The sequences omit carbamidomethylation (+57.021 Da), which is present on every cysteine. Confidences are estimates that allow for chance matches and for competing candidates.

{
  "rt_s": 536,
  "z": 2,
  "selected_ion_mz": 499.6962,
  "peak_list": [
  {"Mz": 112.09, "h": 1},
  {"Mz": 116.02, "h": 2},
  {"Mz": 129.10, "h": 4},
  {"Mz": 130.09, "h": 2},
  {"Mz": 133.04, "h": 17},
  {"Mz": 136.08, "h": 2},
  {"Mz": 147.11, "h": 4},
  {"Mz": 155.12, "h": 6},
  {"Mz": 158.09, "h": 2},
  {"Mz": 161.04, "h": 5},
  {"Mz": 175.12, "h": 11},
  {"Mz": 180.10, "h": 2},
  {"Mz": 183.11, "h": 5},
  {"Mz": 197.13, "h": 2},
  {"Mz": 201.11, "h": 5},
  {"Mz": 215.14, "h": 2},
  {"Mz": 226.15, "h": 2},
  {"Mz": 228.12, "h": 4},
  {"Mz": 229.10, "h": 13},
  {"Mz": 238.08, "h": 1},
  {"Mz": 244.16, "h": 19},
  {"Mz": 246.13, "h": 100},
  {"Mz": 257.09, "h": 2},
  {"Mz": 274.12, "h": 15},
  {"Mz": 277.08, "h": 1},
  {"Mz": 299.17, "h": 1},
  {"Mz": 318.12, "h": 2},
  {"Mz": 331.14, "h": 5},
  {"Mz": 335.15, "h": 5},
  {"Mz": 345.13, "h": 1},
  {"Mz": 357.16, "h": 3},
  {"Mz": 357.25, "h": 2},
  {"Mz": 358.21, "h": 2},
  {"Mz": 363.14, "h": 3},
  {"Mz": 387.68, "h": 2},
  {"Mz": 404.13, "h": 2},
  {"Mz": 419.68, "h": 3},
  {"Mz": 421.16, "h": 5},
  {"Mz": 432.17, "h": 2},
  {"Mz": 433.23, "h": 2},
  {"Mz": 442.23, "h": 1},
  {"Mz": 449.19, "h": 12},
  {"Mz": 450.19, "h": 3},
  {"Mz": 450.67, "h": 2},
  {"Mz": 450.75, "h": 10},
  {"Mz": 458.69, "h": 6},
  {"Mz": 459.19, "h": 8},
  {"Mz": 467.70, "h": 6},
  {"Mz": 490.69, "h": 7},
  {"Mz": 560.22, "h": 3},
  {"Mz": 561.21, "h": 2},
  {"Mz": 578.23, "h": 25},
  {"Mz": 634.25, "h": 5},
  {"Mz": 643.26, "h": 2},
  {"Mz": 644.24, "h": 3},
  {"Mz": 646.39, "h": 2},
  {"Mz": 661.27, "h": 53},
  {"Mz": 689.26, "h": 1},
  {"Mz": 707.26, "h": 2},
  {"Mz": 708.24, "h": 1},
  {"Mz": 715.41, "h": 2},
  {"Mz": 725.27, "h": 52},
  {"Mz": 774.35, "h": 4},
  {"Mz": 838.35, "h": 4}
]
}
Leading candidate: CIM[Oxidation]ENCR, confident
PTMs: oxidation on M3; Molecular formula: C36H63N13O14S3; Error: -0.1 ppm; Bonds covered: 6 of 6
Matched peaks:
| m/z | ion |
|---|---|
| 112.09 | Imm-R-NH3 |
| 133.04 | a1 |
| 158.09 | y1-NH3 |
| 175.12 | y1 |
| 246.13 | a2 |
| 274.12 | b2 |
| 277.08 | int. M[Oxidation]E |
| 318.12 | y2-NH3 |
| 331.14 | y5-CH4SO^2+ |
| 335.15 | y2 |
| 357.16 | b3-CH4SO |
| 363.14 | y5^2+ |
| 387.68 | y6-CH4SO^2+ |
| 419.68 | y6^2+ |
| 421.16 | b3 |
| 432.17 | y3-NH3 |
| 449.19 | y3 |
| 467.70 | prec-CH4SO^2+ |
| 490.69 | prec-H2O^2+ |
| 560.22 | y4-H2O |
| 561.21 | y4-NH3 |
| 578.23 | y4 |
| 661.27 | y5-CH4SO |
| 707.26 | y5-H2O |
| 708.24 | y5-NH3 |
| 725.27 | y5 |
| 774.35 | y6-CH4SO |
| 838.35 | y6 |

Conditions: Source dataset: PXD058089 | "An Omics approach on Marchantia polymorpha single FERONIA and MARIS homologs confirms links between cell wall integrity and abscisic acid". Organism: Marchantia polymorpha. Conditions of this sample: run type: fraction series; material: thallus with rhizoids; pooled conditions: Tak-1, Tak-2, Mpfer-1, Mpmri-1; extract: strong cation exchange fractionation; fraction: SCX fraction 5. Enzyme used for proteolysis: trypsin. Run on Q Exactive Plus, fragmented with HCD.